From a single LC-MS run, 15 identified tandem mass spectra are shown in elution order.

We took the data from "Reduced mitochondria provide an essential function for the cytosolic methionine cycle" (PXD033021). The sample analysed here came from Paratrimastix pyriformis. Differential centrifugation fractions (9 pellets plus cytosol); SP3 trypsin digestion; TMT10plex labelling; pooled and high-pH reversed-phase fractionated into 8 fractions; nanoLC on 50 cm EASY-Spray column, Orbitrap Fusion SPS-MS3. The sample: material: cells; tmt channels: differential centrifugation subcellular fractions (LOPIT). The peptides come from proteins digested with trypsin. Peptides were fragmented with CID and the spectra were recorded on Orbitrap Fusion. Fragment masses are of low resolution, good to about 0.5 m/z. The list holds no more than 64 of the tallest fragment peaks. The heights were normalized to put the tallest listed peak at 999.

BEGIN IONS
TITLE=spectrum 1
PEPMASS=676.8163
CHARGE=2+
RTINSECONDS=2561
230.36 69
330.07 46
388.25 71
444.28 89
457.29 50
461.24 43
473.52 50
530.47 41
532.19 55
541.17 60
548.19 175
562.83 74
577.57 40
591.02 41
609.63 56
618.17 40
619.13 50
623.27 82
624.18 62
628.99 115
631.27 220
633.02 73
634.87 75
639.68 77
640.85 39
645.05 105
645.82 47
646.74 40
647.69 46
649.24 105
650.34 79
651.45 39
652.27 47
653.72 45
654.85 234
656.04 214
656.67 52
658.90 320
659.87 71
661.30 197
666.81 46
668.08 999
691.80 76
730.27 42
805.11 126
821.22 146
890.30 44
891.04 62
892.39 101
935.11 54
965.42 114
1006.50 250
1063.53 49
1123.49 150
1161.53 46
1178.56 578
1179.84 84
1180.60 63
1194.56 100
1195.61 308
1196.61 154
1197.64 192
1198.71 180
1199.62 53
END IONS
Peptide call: (+229.16)-GTC(+57.02)IC(+57.02)ANGDR, probability 0.99
Elemental formula: C49[13C]4H90N17[15N]O19S2; Theoretical neutral mass: 1351.6176 Da; Precursor error: +0.4 ppm; Intensity explained: 41%; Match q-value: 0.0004
Annotation: y3-NH3 at 330.07 | b2 at 388.25 | y4-NH3 at 444.28 | y4 at 461.24 | y5 at 532.19 | b3 at 548.19 | b4 at 661.30 | prec-H2O(2+) at 668.08 | y7 at 805.11 | b5 at 821.22 | b6 at 892.39 | y8 at 965.42 | b7 at 1006.50 | b8 at 1063.53 | b9-NH3 at 1161.53 | b9 at 1178.56

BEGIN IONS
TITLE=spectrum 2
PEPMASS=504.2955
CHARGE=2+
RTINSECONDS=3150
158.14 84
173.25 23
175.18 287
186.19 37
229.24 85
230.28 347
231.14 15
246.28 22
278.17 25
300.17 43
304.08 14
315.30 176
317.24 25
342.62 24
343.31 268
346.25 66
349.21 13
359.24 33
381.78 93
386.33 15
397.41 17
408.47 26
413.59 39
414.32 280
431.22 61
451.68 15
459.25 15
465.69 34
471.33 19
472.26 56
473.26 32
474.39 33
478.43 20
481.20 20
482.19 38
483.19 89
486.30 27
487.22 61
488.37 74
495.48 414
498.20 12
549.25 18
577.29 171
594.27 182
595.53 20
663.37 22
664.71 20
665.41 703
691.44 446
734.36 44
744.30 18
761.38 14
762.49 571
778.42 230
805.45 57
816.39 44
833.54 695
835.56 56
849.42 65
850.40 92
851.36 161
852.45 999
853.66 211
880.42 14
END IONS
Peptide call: (+229.16)-IAYNAAR, probability 0.99
Elemental formula: C42[13C]4H75N12[15N]O12; Theoretical neutral mass: 1006.5763 Da; Precursor error: +0.2 ppm; Intensity explained: 57%; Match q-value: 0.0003
Annotation: y1-NH3 at 158.14 | y1 at 175.18 | y2-NH3 at 229.24 | y2 at 246.28 | y3-NH3 at 300.17 | a1 at 315.30 | y3 at 317.24 | b1 at 343.31 | b2 at 414.32 | y4 at 431.22 | prec-H2O(2+) at 495.48 | y5-NH3 or b3 at 577.29 | y5 at 594.27 | y6 at 665.41 | b4 at 691.44 | b5 at 762.49 | b6 at 833.54

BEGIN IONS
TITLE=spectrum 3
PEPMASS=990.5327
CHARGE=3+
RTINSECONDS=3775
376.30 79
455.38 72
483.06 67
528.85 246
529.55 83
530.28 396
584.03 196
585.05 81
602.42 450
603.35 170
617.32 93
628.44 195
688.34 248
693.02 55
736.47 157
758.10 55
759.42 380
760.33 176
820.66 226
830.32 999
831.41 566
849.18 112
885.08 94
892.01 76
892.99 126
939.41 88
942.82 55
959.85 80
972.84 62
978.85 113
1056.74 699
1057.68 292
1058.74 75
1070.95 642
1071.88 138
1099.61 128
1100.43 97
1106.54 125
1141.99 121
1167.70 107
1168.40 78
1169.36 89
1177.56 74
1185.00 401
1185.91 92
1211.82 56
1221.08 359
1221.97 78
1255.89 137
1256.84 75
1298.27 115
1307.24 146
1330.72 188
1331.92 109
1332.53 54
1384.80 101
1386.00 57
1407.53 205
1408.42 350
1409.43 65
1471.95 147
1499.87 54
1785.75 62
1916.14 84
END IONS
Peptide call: (+229.16)-QGDSAAAPATSSGPASEAQPK(+229.16)PEK(+229.16), probability 0.99
Elemental formula: C118[13C]12H212N31[15N]3O44; Theoretical neutral mass: 2968.5710 Da; Precursor error: +1.8 ppm; Intensity explained: 76%; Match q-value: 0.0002
Annotation: y1 at 376.30 | y5(2+) at 528.85 | b3 at 530.28 | y3 at 602.42 | y3 iso1 at 603.35 | b4 at 617.32 | y7(2+) or b12-H2O(2+) at 628.44 | b5 at 688.34 | y8(2+) at 693.02 | y9(2+) at 736.47 | b6 at 759.42 | b6 iso1 at 760.33 | y11(2+) at 820.66 | b7 at 830.32 | b7 iso1 at 831.41 | y12(2+) or b17-H2O(2+) at 849.18 | y4 at 959.85 | y5 at 1056.74 | y5 iso1 at 1057.68 | y17(2+) at 1070.95 | b10 at 1099.61 | b10 iso1 at 1100.43 | y18(2+) at 1106.54 | y19(2+) at 1141.99 | y6-NH3 at 1167.70 | y20-H2O(2+) at 1168.40 | y20(2+) at 1177.56 | b21(2+) at 1185.00 | y21-H2O(2+) at 1211.82 | y21(2+) at 1221.08 | y7 at 1255.89 | y7 iso1 at 1256.84 | b13 at 1330.72 | b13 iso1 at 1331.92 | y8 at 1384.80 | y9 at 1471.95 | b18 at 1785.75

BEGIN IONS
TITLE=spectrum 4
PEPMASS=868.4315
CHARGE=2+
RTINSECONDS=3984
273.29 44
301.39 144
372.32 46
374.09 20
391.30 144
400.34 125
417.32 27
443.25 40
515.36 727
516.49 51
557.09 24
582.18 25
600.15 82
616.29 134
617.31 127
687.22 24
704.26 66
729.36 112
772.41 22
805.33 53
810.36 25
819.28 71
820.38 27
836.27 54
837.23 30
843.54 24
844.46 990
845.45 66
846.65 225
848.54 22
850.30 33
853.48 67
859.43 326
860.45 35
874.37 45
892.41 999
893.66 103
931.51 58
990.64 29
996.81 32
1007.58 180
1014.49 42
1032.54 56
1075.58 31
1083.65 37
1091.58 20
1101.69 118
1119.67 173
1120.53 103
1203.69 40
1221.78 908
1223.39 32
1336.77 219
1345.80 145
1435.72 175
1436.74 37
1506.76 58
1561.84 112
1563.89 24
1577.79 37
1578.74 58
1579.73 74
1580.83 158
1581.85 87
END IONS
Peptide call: (+229.16)-AVDTIDSTSPESER, probability 0.99
Elemental formula: C68[13C]4H119N18[15N]O30; Theoretical neutral mass: 1734.8475 Da; Precursor error: +0.6 ppm; Intensity explained: 80%; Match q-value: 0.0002
Annotation: a1 at 273.29 | b1 at 301.39 | a2 at 372.32 | y3 at 391.30 | b2 at 400.34 | b3 at 515.36 | b3 iso1 at 516.49 | b4 at 616.29 | y5 at 617.31 | y6 at 704.26 | b5 at 729.36 | y7 at 805.33 | b6 at 844.46 | b6 iso1 at 845.45 | prec-H2O(2+) at 859.43 | y8-H2O at 874.37 | y8 at 892.41 | b7 at 931.51 | y9 at 1007.58 | b8-H2O at 1014.49 | b8 at 1032.54 | a9 at 1091.58 | b9-H2O at 1101.69 | b9 at 1119.67 | y10 at 1120.53 | y11-H2O at 1203.69 | y11 at 1221.78 | y12 at 1336.77 | b11 at 1345.80 | y13 at 1435.72 | y13 iso1 at 1436.74 | b13 at 1561.84

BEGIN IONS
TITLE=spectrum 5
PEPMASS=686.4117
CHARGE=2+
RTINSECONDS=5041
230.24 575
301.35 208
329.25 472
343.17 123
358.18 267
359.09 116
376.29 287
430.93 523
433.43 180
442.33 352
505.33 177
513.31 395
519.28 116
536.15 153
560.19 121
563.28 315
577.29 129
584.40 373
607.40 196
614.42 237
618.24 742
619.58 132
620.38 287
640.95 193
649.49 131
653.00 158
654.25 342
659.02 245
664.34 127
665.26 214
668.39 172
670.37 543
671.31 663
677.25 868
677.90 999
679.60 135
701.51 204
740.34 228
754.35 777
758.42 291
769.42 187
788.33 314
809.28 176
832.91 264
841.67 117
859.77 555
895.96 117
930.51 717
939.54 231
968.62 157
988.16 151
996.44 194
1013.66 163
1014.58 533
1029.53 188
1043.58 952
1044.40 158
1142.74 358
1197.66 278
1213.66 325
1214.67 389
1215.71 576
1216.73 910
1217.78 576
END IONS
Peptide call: (+229.16)-VLAASSPISAAR, probability 0.99
Elemental formula: C57[13C]4H107N16[15N]O18; Theoretical neutral mass: 1370.8085 Da; Precursor error: +0.3 ppm; Intensity explained: 31%; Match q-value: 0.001
Annotation: a1 at 301.35 | b1 at 329.25 | b2 at 442.33 | b3 at 513.31 | b4 at 584.40 | y6 at 614.42 | b5 at 671.31 | prec-H2O(2+) at 677.25 | y7 at 701.51 | b6 at 758.42 | y8 at 788.33 | y10 at 930.51 | b8 at 968.62 | y11 at 1043.58 | y11 iso1 at 1044.40 | b11 at 1197.66

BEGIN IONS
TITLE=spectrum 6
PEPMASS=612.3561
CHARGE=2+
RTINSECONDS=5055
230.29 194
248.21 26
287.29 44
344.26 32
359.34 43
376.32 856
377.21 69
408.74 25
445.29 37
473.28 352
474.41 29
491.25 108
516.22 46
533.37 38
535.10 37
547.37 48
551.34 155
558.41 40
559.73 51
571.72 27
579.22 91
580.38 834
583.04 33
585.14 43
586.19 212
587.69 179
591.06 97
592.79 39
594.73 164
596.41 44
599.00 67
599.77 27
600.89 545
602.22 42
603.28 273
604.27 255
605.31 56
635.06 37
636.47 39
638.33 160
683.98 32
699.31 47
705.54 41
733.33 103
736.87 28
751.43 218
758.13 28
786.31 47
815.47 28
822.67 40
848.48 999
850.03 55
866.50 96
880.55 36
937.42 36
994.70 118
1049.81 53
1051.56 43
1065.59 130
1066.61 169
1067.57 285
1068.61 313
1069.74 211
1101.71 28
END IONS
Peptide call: (+229.16)-GGELFDK(+229.16), probability 0.99
Elemental formula: C50[13C]8H92N10[15N]2O16; Theoretical neutral mass: 1222.6963 Da; Precursor error: +1.1 ppm; Intensity explained: 40%; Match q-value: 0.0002
Annotation: b1 at 287.29 | b2 at 344.26 | y1 or y4(2+) at 376.32 | a3 at 445.29 | b3 at 473.28 | b3 iso1 at 474.41 | y2 at 491.25 | b4 at 586.19 | prec-H2O(2+) at 603.28 | y3 at 638.33 | b5 at 733.33 | y4 at 751.43 | b6 at 848.48 | y5 at 880.55 | y6 at 937.42

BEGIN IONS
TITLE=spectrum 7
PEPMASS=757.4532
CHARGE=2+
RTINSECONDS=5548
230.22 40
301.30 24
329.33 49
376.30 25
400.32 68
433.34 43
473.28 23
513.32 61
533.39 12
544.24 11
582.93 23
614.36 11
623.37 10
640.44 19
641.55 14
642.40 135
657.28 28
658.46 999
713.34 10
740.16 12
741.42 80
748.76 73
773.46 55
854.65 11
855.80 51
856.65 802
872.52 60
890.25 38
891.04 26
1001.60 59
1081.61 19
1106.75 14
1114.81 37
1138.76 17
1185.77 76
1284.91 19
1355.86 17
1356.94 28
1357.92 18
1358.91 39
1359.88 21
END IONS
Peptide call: (+229.16)-VALEVDPQGK(+229.16), probability 0.99
Elemental formula: C62[13C]8H118N14[15N]2O20; Theoretical neutral mass: 1512.8917 Da; Precursor error: +0.1 ppm; Intensity explained: 83%; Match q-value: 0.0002
Annotation: a1 at 301.30 | b1 at 329.33 | y1 at 376.30 | b2 at 400.32 | y2 at 433.34 | b3 at 513.32 | y4-H2O at 640.44 | b4 at 642.40 | y4 at 658.46 | b5 at 741.42 | y5 at 773.46 | b6 at 856.65 | y6 at 872.52 | y7 at 1001.60 | b8 at 1081.61 | y8 at 1114.81 | b9 at 1138.76 | y9 at 1185.77

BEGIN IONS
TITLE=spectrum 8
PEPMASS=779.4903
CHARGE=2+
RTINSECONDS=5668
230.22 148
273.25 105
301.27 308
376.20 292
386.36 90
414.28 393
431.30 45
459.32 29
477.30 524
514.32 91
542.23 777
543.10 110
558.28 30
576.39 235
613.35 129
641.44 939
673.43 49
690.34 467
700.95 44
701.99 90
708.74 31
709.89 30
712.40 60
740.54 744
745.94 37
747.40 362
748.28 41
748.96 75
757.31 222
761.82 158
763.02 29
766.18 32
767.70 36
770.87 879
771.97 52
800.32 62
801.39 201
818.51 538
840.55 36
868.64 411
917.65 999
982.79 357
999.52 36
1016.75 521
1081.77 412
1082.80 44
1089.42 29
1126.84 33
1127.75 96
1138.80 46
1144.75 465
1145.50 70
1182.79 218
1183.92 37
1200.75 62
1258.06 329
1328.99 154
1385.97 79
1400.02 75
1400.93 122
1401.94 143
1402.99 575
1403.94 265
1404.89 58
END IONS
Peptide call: (+229.16)-ALQVVQNVTK(+229.16), probability 0.99
Elemental formula: C64[13C]8H126N16[15N]2O19; Theoretical neutral mass: 1556.9656 Da; Precursor error: +0.3 ppm; Intensity explained: 77%; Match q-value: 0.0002
Annotation: a1 at 273.25 | b1 at 301.27 | y1 at 376.20 | a2 at 386.36 | b2 at 414.28 | y2 at 477.30 | a3 at 514.32 | b3 at 542.23 | b3 iso1 at 543.10 | y3 at 576.39 | a4 at 613.35 | b4 at 641.44 | y4-NH3 at 673.43 | y4 at 690.34 | b5 at 740.54 | prec-H2O(2+) at 770.87 | y5-NH3 at 801.39 | y5 at 818.51 | a6 at 840.55 | b6 at 868.64 | y6 at 917.65 | b7 at 982.79 | y7-NH3 at 999.52 | y7 at 1016.75 | b8 at 1081.77 | b8 iso1 at 1082.80 | y8-H2O at 1126.84 | y8-NH3 at 1127.75 | y8 at 1144.75 | b9 at 1182.79 | b9 iso1 at 1183.92 | y9 at 1258.06

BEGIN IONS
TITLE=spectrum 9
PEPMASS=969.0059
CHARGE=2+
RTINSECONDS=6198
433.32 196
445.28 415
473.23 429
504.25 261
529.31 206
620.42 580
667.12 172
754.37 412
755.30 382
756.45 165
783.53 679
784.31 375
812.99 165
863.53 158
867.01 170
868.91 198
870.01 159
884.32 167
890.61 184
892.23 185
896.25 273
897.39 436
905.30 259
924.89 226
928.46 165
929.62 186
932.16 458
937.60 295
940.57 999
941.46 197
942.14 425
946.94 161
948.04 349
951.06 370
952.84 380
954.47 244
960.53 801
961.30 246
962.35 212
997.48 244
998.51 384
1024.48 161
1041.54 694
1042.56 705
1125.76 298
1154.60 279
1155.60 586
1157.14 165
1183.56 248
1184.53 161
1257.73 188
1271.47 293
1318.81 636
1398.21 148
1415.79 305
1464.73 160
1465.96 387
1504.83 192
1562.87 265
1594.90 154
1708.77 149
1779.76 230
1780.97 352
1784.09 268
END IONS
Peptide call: (+229.16)-NEFYLTGESYAGK(+229.16), probability 0.99
Elemental formula: C83[13C]8H135N17[15N]2O27; Theoretical neutral mass: 1935.9984 Da; Precursor error: -0.6 ppm; Intensity explained: 33%; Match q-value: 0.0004
Annotation: y2 at 433.32 | a2 at 445.28 | b2 at 473.23 | y3 at 504.25 | b3 at 620.42 | y5 at 754.37 | b4 at 783.53 | y7 at 940.57 | y7 iso1 at 941.46 | b6 at 997.48 | y8-NH3 at 1024.48 | y8 at 1041.54 | y9 at 1154.60 | b8 at 1183.56 | b8 iso1 at 1184.53 | b10-H2O at 1415.79 | y11 at 1464.73 | b11 at 1504.83

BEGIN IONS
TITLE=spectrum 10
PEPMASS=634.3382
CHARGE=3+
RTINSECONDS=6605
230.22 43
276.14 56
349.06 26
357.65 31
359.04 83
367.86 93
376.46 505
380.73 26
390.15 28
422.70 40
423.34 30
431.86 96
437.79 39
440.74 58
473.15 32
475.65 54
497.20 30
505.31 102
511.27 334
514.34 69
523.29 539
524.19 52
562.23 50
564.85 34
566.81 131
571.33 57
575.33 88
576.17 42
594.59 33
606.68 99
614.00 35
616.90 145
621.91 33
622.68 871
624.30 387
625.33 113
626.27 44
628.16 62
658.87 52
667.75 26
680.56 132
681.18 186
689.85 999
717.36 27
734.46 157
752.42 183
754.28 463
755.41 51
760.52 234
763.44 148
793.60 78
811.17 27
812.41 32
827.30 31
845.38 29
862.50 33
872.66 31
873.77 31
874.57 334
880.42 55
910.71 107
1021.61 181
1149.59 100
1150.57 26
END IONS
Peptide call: (+229.16)-AC(+57.02)DLANFQQTFK(+229.16), probability 0.99
Elemental formula: C79[13C]8H135N19[15N]2O24S; Theoretical neutral mass: 1899.9919 Da; Precursor error: +0.5 ppm; Intensity explained: 65%; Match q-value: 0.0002
Annotation: y1 at 376.46 | b6(2+) at 437.79 | y2-H2O or y6-H2O(2+) at 505.31 | b7(2+) at 511.27 | y6(2+) at 514.34 | y2 at 523.29 | y2 iso1 at 524.19 | y7(2+) at 571.33 | b8(2+) at 575.33 | y8(2+) or y3-H2O at 606.68 | y3 at 624.30 | y3 iso1 at 625.33 | b10-H2O(2+) at 681.18 | b10(2+) at 689.85 | y4-H2O at 734.46 | y4 at 752.42 | b11-H2O(2+) at 754.28 | b5 at 760.52 | b11(2+) at 763.44 | b6 at 874.57 | b7 at 1021.61 | b8 at 1149.59 | b8 iso1 at 1150.57

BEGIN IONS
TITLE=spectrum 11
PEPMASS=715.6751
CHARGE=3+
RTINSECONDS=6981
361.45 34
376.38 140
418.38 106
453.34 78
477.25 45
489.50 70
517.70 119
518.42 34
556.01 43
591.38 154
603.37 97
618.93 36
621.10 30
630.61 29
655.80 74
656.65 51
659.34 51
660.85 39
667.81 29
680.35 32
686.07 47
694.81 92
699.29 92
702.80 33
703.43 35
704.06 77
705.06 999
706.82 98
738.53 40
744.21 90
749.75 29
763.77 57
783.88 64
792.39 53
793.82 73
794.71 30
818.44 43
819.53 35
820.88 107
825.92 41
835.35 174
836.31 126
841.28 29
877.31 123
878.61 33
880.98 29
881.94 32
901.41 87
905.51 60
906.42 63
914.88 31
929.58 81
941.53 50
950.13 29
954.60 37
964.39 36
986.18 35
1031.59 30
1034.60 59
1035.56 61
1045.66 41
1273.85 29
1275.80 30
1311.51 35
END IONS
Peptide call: (+229.16)-DFTQAIEFEPDNGNYR, probability 0.90
Elemental formula: C92[13C]4H138N23[15N]O32; Theoretical neutral mass: 2144.0014 Da; Precursor error: +1.0 ppm; Intensity explained: 20%; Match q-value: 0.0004
Annotation: y7(2+) at 418.38 | b7(2+) at 517.70 | b8(2+) at 591.38 | b9(2+) at 655.80 | b4-H2O at 703.43 | b5 at 792.39 | y7 at 835.35 | y15(2+) at 901.41 | b6 at 905.51 | y8 at 964.39 | b7 at 1034.60

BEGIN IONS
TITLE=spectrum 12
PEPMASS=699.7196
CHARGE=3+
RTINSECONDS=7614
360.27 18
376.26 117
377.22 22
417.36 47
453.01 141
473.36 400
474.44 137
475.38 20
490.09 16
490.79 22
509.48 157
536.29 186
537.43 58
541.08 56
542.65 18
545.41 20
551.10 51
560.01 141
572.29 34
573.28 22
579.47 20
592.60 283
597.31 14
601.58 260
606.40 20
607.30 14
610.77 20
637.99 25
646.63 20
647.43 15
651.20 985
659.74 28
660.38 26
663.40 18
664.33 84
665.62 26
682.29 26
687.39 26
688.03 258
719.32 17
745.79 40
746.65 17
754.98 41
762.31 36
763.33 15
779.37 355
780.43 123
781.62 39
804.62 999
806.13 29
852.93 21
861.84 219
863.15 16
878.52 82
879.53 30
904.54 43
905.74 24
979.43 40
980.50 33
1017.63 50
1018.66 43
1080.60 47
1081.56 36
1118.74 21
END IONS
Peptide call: (+229.16)-SAAFLNAITTVDQC(+57.02)K(+229.16), probability 0.99
Elemental formula: C86[13C]8H155N21[15N]2O28S; Theoretical neutral mass: 2096.1342 Da; Precursor error: +1.3 ppm; Intensity explained: 52%; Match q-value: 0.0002
Annotation: y1 at 376.26 | y1 iso1 at 377.22 | b7(2+) at 453.01 | b8(2+) at 509.48 | y2 at 536.29 | y2 iso1 at 537.43 | b9(2+) at 560.01 | b10-H2O(2+) at 601.58 | b4 at 606.40 | b11-H2O(2+) at 651.20 | y3 at 664.33 | y4 at 779.37 | y4 iso1 at 780.43 | b14(2+) at 861.84 | y5 at 878.52 | y5 iso1 at 879.53 | b7 at 904.54 | b7 iso1 at 905.74 | y6 at 979.43 | b8 at 1017.63 | y7 at 1080.60 | y7 iso1 at 1081.56 | b9 at 1118.74

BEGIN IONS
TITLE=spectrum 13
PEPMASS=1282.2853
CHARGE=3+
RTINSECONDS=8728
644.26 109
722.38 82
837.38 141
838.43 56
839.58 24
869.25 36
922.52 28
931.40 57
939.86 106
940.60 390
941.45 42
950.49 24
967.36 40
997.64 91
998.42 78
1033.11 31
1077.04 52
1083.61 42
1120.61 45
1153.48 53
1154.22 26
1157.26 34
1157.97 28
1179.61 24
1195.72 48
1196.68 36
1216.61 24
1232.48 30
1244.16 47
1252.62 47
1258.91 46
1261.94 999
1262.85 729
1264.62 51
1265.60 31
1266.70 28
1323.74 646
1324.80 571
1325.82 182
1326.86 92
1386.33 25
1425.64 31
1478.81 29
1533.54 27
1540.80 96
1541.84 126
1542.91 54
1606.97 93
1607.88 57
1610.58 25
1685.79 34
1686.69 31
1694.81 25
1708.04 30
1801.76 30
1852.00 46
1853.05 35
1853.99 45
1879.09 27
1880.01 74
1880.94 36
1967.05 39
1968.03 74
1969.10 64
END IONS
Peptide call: (+229.16)-QYIFADDLQPGESSADPGAIDC(+57.02)SDLIDSTTGK(+229.16), probability 0.90
Elemental formula: C159[13C]8H260N38[15N]2O61S; Theoretical neutral mass: 3843.8402 Da; Precursor error: -1.6 ppm; Intensity explained: 51%; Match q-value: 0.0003
Annotation: y5 at 722.38 | y6 at 837.38 | y6 iso1 at 838.43 | y16(2+) at 939.86 | b6 at 967.36 | y17(2+) at 997.64 | b8 at 1195.72 | b8 iso1 at 1196.68 | y23(2+) at 1261.94 | b9 at 1323.74 | b9 iso1 at 1324.80 | y11 at 1425.64 | y12 at 1540.80 | b12 at 1606.97 | b12 iso1 at 1607.88 | b15 at 1852.00 | b15 iso1 at 1853.05 | y16 at 1879.09 | b16 at 1967.05

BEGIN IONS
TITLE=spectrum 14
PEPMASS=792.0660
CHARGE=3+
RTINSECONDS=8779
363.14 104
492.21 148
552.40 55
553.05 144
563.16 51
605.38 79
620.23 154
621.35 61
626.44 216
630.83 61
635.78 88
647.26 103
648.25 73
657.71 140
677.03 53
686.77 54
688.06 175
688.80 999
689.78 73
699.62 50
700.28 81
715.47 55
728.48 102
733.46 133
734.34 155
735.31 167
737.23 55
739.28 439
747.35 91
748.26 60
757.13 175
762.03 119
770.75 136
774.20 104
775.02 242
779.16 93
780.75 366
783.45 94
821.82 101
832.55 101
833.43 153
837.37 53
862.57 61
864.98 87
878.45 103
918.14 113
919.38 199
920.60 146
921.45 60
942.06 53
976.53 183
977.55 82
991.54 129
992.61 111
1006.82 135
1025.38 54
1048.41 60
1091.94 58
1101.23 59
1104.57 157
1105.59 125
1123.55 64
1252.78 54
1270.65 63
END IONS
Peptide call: (+229.16)-VYAIADEIFM(+15.99)GGEIQETSR, probability 0.99
Elemental formula: C101[13C]4H165N24[15N]O35S; Theoretical neutral mass: 2373.1725 Da; Precursor error: +1.5 ppm; Intensity explained: 30%; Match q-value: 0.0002
Annotation: y3 at 363.14 | y4 at 492.21 | b3 at 563.16 | y5 at 620.23 | y5 iso1 at 621.35 | b9(2+) at 626.44 | y11(2+) at 635.78 | b10(2+) at 700.28 | b11(2+) at 728.48 | y6 at 733.46 | b5 at 747.35 | b12(2+) or y13(2+) at 757.13 | y8 at 919.38 | y9 at 976.53 | y9 iso1 at 977.55 | b7 at 991.54 | b8 at 1104.57 | b8 iso1 at 1105.59 | y10 at 1123.55 | y11 at 1270.65

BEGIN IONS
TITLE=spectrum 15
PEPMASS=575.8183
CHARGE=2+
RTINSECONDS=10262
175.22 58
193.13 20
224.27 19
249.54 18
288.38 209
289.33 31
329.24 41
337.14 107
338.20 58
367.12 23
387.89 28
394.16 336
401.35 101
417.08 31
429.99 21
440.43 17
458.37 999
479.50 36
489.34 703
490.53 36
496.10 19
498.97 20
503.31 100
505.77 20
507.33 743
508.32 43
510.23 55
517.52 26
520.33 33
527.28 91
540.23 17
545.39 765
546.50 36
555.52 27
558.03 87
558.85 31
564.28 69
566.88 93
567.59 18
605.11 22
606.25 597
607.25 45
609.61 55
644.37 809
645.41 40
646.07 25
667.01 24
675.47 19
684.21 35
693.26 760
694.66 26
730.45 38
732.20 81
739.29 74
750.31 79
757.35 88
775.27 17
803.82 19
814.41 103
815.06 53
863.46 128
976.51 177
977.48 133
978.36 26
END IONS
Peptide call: (+42.01)-MYGLVSGLLR, probability 0.99
Elemental formula: C52H87N13O14S; Theoretical neutral mass: 1149.6216 Da; Precursor error: +0.4 ppm; Intensity explained: 83%; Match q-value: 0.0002
Annotation: y1 at 175.22 | y2 at 288.38 | b2 at 337.14 | b3 at 394.16 | y3 at 401.35 | y4 at 458.37 | y9(2+) or b4-H2O at 489.34 | b4 at 507.33 | b4 iso1 at 508.32 | y5-H2O at 527.28 | y5 at 545.39 | y5 iso1 at 546.50 | prec-H2O(2+) at 566.88 | b5 at 606.25 | b5 iso1 at 607.25 | y6 at 644.37 | y6 iso1 at 645.41 | b6 at 693.26 | b7-H2O at 732.20 | b7 at 750.31 | y7 at 757.35 | y8 at 814.41 | b8 at 863.46 | b9 at 976.51